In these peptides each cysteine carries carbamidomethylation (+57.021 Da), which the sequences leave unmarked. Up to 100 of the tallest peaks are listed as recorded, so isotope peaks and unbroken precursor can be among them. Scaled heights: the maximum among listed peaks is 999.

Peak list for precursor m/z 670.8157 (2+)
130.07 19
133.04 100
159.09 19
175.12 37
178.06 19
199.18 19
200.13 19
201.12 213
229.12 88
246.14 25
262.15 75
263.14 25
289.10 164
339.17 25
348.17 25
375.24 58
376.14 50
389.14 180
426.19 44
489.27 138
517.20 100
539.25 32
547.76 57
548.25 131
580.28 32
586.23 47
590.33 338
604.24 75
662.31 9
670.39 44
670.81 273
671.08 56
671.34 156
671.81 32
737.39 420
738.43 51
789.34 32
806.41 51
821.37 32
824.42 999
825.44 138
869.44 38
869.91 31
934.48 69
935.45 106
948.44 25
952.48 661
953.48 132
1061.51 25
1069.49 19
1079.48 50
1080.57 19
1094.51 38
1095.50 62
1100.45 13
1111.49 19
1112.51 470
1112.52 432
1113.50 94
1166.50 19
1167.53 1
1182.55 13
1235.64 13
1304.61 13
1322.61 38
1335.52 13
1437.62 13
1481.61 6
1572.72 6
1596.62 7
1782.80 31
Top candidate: DICQSFTNLSR, probability 99%
PTMs: only the fixed ones | Monoisotopic mass: 1339.6190 Da | Precursor error: -1.6 ppm | Share of listed intensity explained: 73% | Precursor neutral mass: 1339.617 Da
Interpreted peaks: 175.12 is y1 | 262.15 is y2 | 375.24 is y3 | 489.27 is y4 | 590.33 is y5 | 737.39 is y6 | 824.42 is y7 | 952.48 is y8 | 1112.51 is y9 | 229.12 is b2 | 389.14 is b3 | 517.20 is b4 | 604.24 is b5 | 1079.48 is b9 | 1166.50 is b10 | 806.41 is y7-H2O | 934.48 is y8-H2O | 935.45 is y8-NH3 | 1094.51 is y9-H2O | 1095.50 is y9-NH3 | 547.76 is y9-H2O++ | 548.25 is y9-NH3++ | 586.23 is b5-H2O | 201.12 is a2 | 662.31 is prec-NH3++ | 670.81 is prec++ | 289.10 is internal CQ | 953.48 is y8 isotope

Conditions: Cleaved with trypsin.